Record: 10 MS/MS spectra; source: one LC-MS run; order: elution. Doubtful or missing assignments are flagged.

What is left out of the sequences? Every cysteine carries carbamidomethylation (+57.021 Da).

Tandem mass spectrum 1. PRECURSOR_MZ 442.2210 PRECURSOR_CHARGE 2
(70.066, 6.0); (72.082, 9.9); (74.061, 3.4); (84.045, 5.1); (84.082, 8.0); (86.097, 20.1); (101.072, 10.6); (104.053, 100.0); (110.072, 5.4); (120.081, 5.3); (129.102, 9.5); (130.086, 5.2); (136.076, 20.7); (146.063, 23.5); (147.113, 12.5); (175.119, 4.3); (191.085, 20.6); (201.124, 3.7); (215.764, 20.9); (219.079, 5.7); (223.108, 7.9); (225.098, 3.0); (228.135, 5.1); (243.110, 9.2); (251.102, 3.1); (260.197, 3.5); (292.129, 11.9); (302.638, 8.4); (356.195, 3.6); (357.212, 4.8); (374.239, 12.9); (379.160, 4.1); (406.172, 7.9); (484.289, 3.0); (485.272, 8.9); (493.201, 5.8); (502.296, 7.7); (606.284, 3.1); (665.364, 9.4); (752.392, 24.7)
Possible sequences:
1. MSYQNLK	confident
Molecular formula: C38H62N10O12S; Mass error: +0.6 ppm; Precursor neutral mass: 882.427 Da
Fragment assignments: 84.045 = imm Q-NH3, 84.082 = imm K-NH3, 86.097 = imm L/I, 101.072 = imm Q, 104.053 = imm M, 129.102 = y1-H2O, 130.086 = y1-NH3, 136.076 = imm Y, 147.113 = y1, 191.085 = a2, 219.079 = b2, 223.108 = internal SY-CO, 228.135 = internal NL, 243.110 = internal QN, 251.102 = internal SY, 260.197 = y2, 292.129 = internal YQ, 356.195 = internal QNL, 357.212 = y3-NH3, 374.239 = y3, 379.160 = internal SYQ, 406.172 = internal YQN, 484.289 = y4-H2O, 485.272 = y4-NH3, 493.201 = internal SYQN, 502.296 = y4, 665.364 = y5, 752.392 = y6

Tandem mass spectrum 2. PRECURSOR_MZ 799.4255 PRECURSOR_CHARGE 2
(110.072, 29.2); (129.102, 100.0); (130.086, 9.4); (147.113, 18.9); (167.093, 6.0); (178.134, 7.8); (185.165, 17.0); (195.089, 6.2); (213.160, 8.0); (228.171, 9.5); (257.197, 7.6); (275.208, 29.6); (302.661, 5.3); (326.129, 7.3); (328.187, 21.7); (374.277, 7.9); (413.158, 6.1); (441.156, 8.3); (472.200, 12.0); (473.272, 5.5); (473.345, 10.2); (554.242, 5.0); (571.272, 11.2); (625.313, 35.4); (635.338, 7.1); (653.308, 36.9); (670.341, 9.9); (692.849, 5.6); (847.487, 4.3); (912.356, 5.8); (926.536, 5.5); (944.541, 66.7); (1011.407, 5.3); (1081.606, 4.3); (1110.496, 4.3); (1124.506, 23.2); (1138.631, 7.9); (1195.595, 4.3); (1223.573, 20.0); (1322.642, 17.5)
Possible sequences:
1. LVDMGHPTSADVVKK with an M+1 precursor	confident
Molecular formula: C69H117N19O22S; Precursor neutral mass: 1596.836 Da (M+1 peak)
Fragment assignments: 110.072 = imm H, 129.102 = y1-H2O, 130.086 = y1-NH3, 147.113 = y1, 167.093 = internal GH-CO, 185.165 = a2, 195.089 = internal GH, 213.160 = b2, 228.171 = internal VK, 257.197 = y2-H2O, 275.208 = y2, 326.129 = internal MGH, 328.187 = b3, 374.277 = y3, 441.156 = internal DMGH, 473.345 = y4, 571.272 = internal PTSADV, 625.313 = a6, 635.338 = y12²⁺, 653.308 = b6, 692.849 = y13²⁺, 847.487 = y8, 926.536 = y9-H2O, 944.541 = y9, 1081.606 = y10, 1124.506 = b11, 1138.631 = y11, 1223.573 = b12, 1322.642 = b13

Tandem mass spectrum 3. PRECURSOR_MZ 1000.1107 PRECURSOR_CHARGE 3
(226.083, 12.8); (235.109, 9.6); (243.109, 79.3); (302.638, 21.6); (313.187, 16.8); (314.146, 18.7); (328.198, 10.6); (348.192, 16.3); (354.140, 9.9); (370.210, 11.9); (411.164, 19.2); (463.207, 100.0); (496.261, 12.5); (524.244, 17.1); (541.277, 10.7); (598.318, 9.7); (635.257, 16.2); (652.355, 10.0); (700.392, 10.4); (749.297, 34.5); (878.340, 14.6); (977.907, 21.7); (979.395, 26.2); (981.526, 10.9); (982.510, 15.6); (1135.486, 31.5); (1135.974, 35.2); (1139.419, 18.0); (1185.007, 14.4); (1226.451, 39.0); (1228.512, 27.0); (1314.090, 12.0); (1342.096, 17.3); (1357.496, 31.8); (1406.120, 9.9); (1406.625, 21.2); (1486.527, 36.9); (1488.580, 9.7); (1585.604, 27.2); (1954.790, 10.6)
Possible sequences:
1. NAGAGGLSVSVEGPSKVEMSCTENGDGACR with an M+2 precursor	confident
Molecular formula: C117H194N38O48S3; Precursor neutral mass: 2997.310 Da (M+2 peak)
Fragment assignments: 226.083 = b3-NH3, 243.109 = b3, 313.187 = internal PSK, 314.146 = b4, 354.140 = b5-NH3, 370.210 = internal GPSK, 411.164 = b6-NH3, 463.207 = y4, 524.244 = b7-NH3, 541.277 = b7, 635.257 = y6, 749.297 = y7, 878.340 = y8, 977.907 = y18²⁺, 979.395 = y9, 1135.486 = y21²⁺, 1139.419 = y10, 1185.007 = y22²⁺, 1226.451 = y11, 1228.512 = y23²⁺, 1342.096 = y26²⁺, 1357.496 = y12, 1406.120 = y28²⁺, 1406.625 = y28²⁺ iso1, 1486.527 = y13, 1585.604 = y14, 1954.790 = y18

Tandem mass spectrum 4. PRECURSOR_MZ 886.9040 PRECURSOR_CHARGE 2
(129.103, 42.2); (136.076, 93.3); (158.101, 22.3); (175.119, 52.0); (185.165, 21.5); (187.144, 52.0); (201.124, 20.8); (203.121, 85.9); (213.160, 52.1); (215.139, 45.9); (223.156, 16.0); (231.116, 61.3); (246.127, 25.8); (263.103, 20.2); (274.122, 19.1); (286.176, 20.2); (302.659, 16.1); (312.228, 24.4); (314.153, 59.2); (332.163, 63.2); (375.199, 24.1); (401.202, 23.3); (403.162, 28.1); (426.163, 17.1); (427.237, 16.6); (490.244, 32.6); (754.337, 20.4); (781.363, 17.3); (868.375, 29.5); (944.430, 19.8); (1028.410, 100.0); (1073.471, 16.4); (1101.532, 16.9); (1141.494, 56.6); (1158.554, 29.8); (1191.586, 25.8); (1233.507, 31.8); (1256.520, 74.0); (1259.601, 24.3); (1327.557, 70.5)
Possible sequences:
1. MVTLADICNSYEAER with an M+1 precursor	confident
Molecular formula: C73H118N20O27S2; Precursor neutral mass: 1771.793 Da (M+1 peak)
Fragment assignments: 136.076 = imm Y, 175.119 = y1, 187.144 = internal TL-CO, 201.124 = internal VT, 203.121 = a2, 215.139 = internal TL, 231.116 = b2, 246.127 = internal IC-CO, 274.122 = internal IC, 286.176 = internal TLA, 314.153 = b3-H2O, 332.163 = b3, 375.199 = y3, 401.202 = internal TLAD, 427.237 = b4-H2O, 754.337 = y6, 868.375 = y7, 1028.410 = y8, 1141.494 = y9, 1256.520 = y10, 1327.557 = y11

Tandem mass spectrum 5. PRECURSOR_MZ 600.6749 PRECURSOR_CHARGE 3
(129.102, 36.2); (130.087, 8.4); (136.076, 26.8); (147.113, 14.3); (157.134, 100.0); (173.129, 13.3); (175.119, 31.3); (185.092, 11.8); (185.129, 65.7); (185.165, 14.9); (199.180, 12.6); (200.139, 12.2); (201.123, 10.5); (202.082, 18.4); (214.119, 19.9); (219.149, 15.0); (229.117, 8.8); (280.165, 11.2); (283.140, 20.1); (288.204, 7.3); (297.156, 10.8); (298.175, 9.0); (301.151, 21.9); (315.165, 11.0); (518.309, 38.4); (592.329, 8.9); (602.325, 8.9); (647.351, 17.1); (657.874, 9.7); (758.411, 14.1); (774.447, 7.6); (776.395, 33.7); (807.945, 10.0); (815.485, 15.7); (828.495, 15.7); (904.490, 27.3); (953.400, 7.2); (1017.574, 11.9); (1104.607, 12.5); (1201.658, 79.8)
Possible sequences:
1. ALVNSLPSLKEEPFVR with an M+1 precursor	confident
Molecular formula: C82H135N21O24; Precursor neutral mass: 1799.003 Da (M+1 peak)
Fragment assignments: 157.134 = a2, 173.129 = internal SL-CO, 175.119 = y1, 185.092 = internal PS, 185.129 = b2, 201.123 = internal SL, 202.082 = internal NS, 214.119 = internal VN, 280.165 = internal SLP-H2O, 283.140 = internal VNS-H2O, 297.156 = internal NSL-H2O, 298.175 = internal SLP, 301.151 = internal VNS, 315.165 = internal NSL, 518.309 = y4, 592.329 = y10-H2O²⁺, 647.351 = y5, 657.874 = y11²⁺, 758.411 = y13²⁺, 776.395 = y6, 807.945 = y14²⁺, 904.490 = y7, 1017.574 = y8, 1104.607 = y9, 1201.658 = y10

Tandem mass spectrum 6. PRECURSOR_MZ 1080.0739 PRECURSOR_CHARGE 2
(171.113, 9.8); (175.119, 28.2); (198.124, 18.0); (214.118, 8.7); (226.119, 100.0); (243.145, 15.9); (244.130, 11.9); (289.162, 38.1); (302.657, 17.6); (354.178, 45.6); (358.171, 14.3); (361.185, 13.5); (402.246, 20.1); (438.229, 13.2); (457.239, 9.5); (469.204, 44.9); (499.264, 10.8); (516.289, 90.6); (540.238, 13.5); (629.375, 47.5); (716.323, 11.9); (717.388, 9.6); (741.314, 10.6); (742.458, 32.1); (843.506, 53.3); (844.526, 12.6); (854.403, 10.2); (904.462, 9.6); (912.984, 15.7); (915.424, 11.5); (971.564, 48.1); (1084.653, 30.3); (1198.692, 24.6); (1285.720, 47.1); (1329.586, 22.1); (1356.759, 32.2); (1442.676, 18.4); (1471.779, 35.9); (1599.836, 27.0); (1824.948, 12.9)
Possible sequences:
1. GLYPQQDASNLQTLININR with an M+1 precursor	fairly confident
Molecular formula: C93H152N28O31; Precursor neutral mass: 2158.133 Da (M+1 peak)
Fragment assignments: 171.113 = b2, 175.119 = y1, 198.124 = internal PQ-CO, 226.119 = internal PQ, 289.162 = y2, 354.178 = internal PQQ, 402.246 = y3, 457.239 = internal NLQT, 469.204 = internal PQQD, 499.264 = y4-NH3, 516.289 = y4, 540.238 = internal PQQDA, 629.375 = y5, 742.458 = y6, 843.506 = y7, 904.462 = y16-NH3²⁺, 912.984 = y16²⁺, 971.564 = y8, 1084.653 = y9, 1198.692 = y10, 1285.720 = y11, 1356.759 = y12, 1471.779 = y13, 1599.836 = y14, 1824.948 = y16

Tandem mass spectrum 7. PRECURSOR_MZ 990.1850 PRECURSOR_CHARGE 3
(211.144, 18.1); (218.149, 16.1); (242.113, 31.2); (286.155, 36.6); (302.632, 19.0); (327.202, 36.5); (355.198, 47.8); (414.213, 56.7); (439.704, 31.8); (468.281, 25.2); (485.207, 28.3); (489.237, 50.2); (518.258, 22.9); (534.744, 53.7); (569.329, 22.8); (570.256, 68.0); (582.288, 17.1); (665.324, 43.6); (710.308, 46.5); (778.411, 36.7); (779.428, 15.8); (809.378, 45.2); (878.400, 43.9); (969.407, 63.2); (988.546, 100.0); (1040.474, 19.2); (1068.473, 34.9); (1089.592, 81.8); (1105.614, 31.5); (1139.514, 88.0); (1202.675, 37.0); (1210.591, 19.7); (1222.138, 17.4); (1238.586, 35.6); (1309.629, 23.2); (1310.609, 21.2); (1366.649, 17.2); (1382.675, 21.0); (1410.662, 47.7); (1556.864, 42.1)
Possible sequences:
1. RYTSSDVCVAVATPSGLITPIIFNADAK with an M+2 precursor	confident
Molecular formula: C131H212N34O42S; Precursor neutral mass: 2967.533 Da (M+2 peak)
Fragment assignments: 211.144 = internal PI, 218.149 = y2, 242.113 = internal PSG, 355.198 = internal PSGL, 468.281 = internal PSGLI, 485.207 = b8²⁺, 518.258 = y5, 534.744 = b9²⁺, 569.329 = internal PSGLIT, 570.256 = b10²⁺, 665.324 = y6, 710.308 = b6, 778.411 = y7, 809.378 = b7, 969.407 = b8, 988.546 = y9, 1040.474 = a9, 1068.473 = b9, 1089.592 = y10, 1139.514 = b10, 1202.675 = y11, 1210.591 = a11, 1238.586 = b11, 1309.629 = b12, 1382.675 = a13, 1410.662 = b13, 1556.864 = y15

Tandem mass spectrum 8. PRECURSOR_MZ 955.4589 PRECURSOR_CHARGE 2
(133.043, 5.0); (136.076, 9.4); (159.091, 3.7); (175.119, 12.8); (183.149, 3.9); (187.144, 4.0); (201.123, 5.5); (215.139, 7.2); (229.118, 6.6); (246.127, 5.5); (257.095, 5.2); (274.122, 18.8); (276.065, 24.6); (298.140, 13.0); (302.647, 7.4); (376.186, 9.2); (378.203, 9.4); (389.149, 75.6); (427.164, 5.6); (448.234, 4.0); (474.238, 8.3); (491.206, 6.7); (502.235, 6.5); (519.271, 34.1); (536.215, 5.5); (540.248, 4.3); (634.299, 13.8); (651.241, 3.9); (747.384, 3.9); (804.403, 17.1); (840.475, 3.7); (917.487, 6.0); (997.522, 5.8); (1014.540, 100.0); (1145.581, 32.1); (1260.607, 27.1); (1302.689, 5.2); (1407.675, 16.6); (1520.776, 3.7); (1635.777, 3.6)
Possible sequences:
1. LCDLFDMPLGIDACLR with an M+1 precursor	confident
Molecular formula: C82H133N21O25S3; Precursor neutral mass: 1908.903 Da (M+1 peak)
Fragment assignments: 133.043 = imm C(cam), 175.119 = y1, 201.123 = internal DL-CO, 229.118 = internal DL, 246.127 = a2, 274.122 = b2, 276.065 = internal CD, 376.186 = internal DLF, 389.149 = b3, 448.234 = y3, 474.238 = a4, 502.235 = b4, 519.271 = y4, 536.215 = internal CDLF, 634.299 = y5, 747.384 = y6, 804.403 = y7, 917.487 = y8, 997.522 = y9-NH3, 1014.540 = y9, 1145.581 = y10, 1260.607 = y11, 1407.675 = y12, 1635.777 = y14

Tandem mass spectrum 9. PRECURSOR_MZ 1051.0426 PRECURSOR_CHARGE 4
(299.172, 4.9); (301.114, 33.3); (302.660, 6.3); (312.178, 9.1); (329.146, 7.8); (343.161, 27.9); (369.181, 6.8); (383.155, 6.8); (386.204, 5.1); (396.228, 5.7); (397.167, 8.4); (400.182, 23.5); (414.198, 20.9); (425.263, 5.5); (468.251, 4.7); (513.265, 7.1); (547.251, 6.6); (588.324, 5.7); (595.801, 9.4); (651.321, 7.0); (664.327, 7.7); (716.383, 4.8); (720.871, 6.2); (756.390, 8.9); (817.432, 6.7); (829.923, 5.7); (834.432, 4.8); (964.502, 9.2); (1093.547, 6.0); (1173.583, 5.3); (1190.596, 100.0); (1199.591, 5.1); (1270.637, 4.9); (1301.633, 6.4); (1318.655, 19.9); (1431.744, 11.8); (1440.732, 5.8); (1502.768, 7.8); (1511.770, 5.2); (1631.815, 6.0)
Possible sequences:
1. INDAVFPGLQGGPHNNNIAGIAVGLQEALQPEFTQYIHR with an M+2 precursor	leaning
Precursor neutral mass: 4200.141 Da (M+2 peak)
Fragment assignments: 299.172 = internal GLQ, 301.114 = internal NDA, 312.178 = y2, 329.146 = internal QEA, 343.161 = b3, 386.204 = a4, 397.167 = b4-NH3, 400.182 = internal NDAV, 414.198 = b4, 425.263 = y3, 513.265 = b5, 588.324 = y4, 595.801 = y9²⁺, 651.321 = y10-NH3²⁺, 716.383 = y5, 817.432 = y6, 964.502 = y7, 1093.547 = y8, 1190.596 = y9, 1301.633 = y10-NH3, 1318.655 = y10, 1431.744 = y11, 1502.768 = y12

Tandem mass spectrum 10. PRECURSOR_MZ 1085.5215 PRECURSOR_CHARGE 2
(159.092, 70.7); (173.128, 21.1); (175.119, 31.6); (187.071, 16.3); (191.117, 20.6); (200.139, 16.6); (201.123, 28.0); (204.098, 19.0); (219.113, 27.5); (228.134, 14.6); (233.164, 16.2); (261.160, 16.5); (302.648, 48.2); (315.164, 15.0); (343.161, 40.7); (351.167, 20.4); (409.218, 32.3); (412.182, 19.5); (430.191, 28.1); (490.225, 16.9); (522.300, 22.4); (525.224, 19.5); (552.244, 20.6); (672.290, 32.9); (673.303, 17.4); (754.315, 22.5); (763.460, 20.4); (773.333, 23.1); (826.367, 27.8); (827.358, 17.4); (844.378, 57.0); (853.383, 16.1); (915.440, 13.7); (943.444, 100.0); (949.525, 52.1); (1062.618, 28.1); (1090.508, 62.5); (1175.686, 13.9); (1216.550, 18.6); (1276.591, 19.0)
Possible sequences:
1. NLCHFTAVFWSLGGDLFAN with an M+1 precursor	confident
Molecular formula: C101H141N25O27S; Precursor neutral mass: 2169.028 Da (M+1 peak)
Fragment assignments: 159.092 = imm W, 173.128 = internal SL-CO, 187.071 = y2-NH3, 191.117 = internal FA-CO, 200.139 = a2, 201.123 = internal SL, 204.098 = y2, 219.113 = internal FA, 228.134 = b2, 233.164 = internal LF-CO, 261.160 = internal LF, 315.164 = internal SLGG, 343.161 = internal LGGD, 351.167 = y3, 525.224 = b4, 672.290 = b5, 673.303 = b11-H2O²⁺, 773.333 = b6, 826.367 = b7-H2O, 827.358 = b7-NH3, 844.378 = b7, 853.383 = b15²⁺, 943.444 = b8, 1090.508 = b9, 1276.591 = b10

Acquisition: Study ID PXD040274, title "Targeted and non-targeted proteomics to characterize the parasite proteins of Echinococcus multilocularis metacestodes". Organism of origin: Echinococcus multilocularis. Conditions of this sample: material: metacestode vesicle tissue; method: nanoLC C18, Q Exactive, data-dependent label-free. Protease for the digest: trypsin. Tandem mass spectra were obtained by HCD.